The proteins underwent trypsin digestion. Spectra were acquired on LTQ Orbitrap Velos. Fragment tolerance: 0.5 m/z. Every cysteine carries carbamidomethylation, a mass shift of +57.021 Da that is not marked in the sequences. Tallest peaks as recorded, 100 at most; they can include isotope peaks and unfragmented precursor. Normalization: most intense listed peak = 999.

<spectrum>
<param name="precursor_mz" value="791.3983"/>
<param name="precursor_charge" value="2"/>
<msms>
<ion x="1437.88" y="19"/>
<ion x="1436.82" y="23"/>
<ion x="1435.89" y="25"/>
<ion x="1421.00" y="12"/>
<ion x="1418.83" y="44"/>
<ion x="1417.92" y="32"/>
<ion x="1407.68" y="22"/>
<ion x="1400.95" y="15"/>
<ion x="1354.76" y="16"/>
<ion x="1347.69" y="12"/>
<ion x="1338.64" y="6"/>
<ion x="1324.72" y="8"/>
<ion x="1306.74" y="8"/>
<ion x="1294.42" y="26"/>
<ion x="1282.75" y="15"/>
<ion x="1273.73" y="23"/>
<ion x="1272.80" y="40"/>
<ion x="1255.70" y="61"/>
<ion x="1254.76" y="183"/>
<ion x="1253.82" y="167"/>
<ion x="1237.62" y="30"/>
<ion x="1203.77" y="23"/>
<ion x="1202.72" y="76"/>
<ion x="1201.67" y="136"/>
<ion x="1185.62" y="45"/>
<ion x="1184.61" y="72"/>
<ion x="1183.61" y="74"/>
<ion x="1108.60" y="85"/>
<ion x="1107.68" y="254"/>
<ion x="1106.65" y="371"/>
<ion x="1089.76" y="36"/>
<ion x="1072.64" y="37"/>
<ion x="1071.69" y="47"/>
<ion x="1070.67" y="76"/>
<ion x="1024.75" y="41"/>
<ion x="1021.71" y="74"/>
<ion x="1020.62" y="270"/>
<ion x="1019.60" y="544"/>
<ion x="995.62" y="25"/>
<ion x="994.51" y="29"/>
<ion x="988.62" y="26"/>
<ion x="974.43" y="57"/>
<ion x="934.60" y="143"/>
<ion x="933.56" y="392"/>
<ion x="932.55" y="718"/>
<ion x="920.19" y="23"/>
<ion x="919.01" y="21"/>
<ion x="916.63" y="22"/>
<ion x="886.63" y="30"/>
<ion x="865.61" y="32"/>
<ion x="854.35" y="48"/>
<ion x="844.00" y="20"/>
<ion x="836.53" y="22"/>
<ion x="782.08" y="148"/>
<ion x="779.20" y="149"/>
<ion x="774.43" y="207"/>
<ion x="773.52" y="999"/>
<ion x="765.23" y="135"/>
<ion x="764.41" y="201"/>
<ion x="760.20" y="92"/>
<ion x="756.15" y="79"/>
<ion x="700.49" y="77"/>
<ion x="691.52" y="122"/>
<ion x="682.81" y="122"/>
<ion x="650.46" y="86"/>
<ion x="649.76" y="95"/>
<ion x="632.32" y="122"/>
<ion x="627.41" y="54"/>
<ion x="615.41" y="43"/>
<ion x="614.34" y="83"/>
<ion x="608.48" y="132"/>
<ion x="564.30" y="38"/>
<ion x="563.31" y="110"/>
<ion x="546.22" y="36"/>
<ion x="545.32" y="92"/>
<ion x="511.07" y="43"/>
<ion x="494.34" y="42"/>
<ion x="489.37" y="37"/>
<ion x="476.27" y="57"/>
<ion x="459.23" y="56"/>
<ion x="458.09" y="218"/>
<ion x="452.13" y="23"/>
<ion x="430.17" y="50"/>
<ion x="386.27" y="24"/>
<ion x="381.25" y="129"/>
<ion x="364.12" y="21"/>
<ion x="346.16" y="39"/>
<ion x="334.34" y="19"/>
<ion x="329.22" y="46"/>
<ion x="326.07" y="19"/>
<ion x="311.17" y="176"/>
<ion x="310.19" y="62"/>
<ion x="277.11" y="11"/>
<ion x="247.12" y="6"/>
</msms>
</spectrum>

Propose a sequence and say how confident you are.
1) EAQFSSPNLNIAYK	almost certain, 99%

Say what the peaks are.
310.19  y2
381.25  y3
494.34  y4
608.48  y5
932.55  y8
1019.60  y9
1106.65  y10
1253.82  y11
627.41  y11^2
691.52  y12^2
329.22  b3
476.27  b4
563.31  b5
650.46  b6
974.43  b9
1201.67  b11
1272.80  b12
311.17  b3-H2O
545.32  b5-H2O
632.32  b6-H2O
1070.67  b10-H2O
1183.61  b11-H2O
1254.76  b12-H2O
564.30  b5 iso1
933.56  y8 iso1
1020.62  y9 iso1
1071.69  b10-H2O iso1
1107.68  y10 iso1
1202.72  b11 iso1
1273.73  b12 iso1

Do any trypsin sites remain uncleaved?
Missed cleavages: none.

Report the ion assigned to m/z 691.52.
The annotation at m/z 691.52 is y12^2, which stands for the last 12 residues (QFSSPNLNIAYK), charge 2+.